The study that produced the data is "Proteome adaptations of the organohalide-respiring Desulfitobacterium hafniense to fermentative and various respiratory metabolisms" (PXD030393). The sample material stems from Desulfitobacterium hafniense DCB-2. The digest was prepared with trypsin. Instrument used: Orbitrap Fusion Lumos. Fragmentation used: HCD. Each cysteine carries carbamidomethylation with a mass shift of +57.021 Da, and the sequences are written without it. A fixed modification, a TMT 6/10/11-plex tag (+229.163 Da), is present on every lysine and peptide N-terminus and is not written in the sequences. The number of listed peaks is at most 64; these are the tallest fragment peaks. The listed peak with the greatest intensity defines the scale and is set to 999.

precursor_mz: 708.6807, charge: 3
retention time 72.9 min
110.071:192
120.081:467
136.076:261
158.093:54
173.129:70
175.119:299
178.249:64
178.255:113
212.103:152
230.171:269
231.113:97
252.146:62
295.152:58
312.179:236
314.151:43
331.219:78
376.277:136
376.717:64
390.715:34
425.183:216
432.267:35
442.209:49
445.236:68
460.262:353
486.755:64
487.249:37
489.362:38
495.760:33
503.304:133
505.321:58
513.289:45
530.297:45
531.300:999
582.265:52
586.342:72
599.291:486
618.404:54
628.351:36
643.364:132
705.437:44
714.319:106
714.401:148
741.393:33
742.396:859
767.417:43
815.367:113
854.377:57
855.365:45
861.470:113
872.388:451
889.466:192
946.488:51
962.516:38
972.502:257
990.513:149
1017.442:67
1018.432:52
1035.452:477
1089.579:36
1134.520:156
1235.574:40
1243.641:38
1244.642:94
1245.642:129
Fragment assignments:
m/z 175.119: y1 +R
m/z 312.179: y2 +H
m/z 599.291: y5 +GTE
m/z 714.319: y6 +D
m/z 815.367: y7 +T
m/z 872.388: y8 +G
m/z 1035.452: y9 +Y
m/z 1134.520: y10 +V
m/z 1235.574: y11 +T
m/z 331.219: b1 +T
m/z 460.262: b2 +E
m/z 531.300: b3 +A
m/z 628.351: b4 +P
m/z 742.396: b5 +N
m/z 889.466: b6 +F
m/z 990.513: b7 +T
m/z 1089.579: b8 +V
m/z 158.093: y1-NH3
m/z 295.152: y2-NH3
m/z 582.265: y5-NH3
m/z 854.377: y8-H2O
m/z 855.365: y8-NH3
m/z 1017.442: y9-H2O
m/z 1018.432: y9-NH3
m/z 513.289: b3-H2O
m/z 972.502: b7-H2O
m/z 432.267: a2
m/z 503.304: a3
m/z 714.401: a5
m/z 861.470: a6
m/z 962.516: a7
m/z 212.103: int PN
m/z 425.183: int GTEH
m/z 110.071: imm(H)
m/z 120.081: imm(F)
m/z 136.076: imm(Y)
m/z 230.171: tag ion
Proposed peptide: TEAPNFTVYGTDGTEHR
Confidence: very strong
Modified residues: only the fixed ones | Elemental formula: C89[13C]4H139N24[15N]O32 | Calculated monoisotopic mass: 2123.0123 Da | Precursor error: +3.8 ppm | Intensity explained: 82% | Bond coverage: 14 of 16 | Precursor neutral mass: 2123.020 Da | Residues whose order the peaks leave open: G13-E15